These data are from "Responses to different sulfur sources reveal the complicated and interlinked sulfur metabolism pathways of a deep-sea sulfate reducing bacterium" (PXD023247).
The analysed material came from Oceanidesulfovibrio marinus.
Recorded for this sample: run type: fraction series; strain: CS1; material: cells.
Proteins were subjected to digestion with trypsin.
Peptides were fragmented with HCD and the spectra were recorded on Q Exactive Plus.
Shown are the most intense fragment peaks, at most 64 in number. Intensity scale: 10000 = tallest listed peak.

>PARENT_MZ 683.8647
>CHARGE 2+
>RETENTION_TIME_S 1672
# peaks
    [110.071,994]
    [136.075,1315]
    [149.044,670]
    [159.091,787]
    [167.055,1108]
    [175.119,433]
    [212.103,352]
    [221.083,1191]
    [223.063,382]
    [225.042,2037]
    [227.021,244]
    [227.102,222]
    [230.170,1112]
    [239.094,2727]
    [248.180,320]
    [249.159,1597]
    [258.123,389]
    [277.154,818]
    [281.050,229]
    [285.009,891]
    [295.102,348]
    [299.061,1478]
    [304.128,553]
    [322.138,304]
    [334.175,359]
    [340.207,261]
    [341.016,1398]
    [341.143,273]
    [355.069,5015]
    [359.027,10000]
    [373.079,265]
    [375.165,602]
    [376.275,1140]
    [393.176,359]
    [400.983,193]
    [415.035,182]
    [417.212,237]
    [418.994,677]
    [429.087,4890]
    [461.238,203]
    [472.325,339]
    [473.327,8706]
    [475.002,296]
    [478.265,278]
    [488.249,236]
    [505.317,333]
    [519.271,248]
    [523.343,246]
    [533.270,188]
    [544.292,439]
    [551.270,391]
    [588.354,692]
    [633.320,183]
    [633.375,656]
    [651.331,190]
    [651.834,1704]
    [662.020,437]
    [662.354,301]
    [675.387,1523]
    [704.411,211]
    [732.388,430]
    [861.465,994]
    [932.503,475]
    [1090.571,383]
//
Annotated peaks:
136.08 imm(Y)
159.09 imm(W)
230.17 intact tag
249.16 a2+
277.15 b2+
304.13 int. YGT-H2O
322.14 int. YGT
334.18 b3+
376.28 y1+
393.18 int. YGTA
417.21 b4-H2O+
473.33 y2+
488.25 b5-H2O+
588.35 y3+
675.39 y4+
861.47 y5+
932.50 y6+
1090.57 y8+
Ranking: {"IYGTAWSDPK(tmt)": "99%"}
Modifications: a TMT 6/10/11-plex tag on K10
Intensity explained: 32%
Cleavages seen: 8 of 9
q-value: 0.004
Taxon: Oceanidesulfovibrio marinus
Residues the ladder does not order: I1-Y2